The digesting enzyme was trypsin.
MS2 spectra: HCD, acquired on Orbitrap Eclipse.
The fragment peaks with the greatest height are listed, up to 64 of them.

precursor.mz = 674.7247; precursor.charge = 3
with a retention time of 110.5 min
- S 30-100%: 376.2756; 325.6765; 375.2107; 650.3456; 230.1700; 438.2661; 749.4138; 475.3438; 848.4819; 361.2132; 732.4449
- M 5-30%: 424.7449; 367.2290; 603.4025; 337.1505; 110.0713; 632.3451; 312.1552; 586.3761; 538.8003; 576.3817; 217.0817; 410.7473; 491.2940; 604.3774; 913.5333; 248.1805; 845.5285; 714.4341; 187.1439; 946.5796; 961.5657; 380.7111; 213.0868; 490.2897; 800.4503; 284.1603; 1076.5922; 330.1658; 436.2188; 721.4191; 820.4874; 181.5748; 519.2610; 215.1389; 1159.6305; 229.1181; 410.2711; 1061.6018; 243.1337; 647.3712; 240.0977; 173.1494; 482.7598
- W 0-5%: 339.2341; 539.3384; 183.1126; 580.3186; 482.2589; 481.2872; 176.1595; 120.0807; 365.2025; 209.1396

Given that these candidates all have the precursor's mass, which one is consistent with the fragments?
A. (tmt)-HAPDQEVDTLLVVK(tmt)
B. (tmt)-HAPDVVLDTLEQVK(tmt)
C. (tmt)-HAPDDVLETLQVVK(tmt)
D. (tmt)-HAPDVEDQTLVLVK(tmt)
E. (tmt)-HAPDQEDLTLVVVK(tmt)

B, namely (tmt)-HAPDVVLDTLEQVK(tmt). Counting the matched b and y ions gives 6 for A, 19 for B, 6 for C, 8 for D and 6 for E.

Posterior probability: 99%
What each peak is:
- 110.07: imm(H)
- 187.14: int TL-CO
- 213.09: int PD
- 215.14: int TL
- 217.08: int DT
- 229.12: int LD
- 230.17: whole tag
- 243.13: int LE
- 312.16: int PDV
- 325.68: b4^2+
- 330.17: int LDT
- 339.23: a1
- 367.23: b1
- 375.21: b5^2+
- 376.28: y1
- 410.27: a2
- 424.74: b6^2+
- 438.27: b2
- 475.34: y2
- 481.29: b7^2+
- 538.80: b8^2+
- 580.32: b9-H2O^2+
- 586.38: y3-NH3
- 603.40: y3
- 650.35: b4
- 714.43: y4-H2O
- 721.42: a5
- 732.44: y4
- 749.41: b5
- 820.49: a6
- 845.53: y5
- 848.48: b6
- 946.58: y6
- 961.57: b7
- 1061.60: y7
- 1076.59: b8
- 1159.63: b9-H2O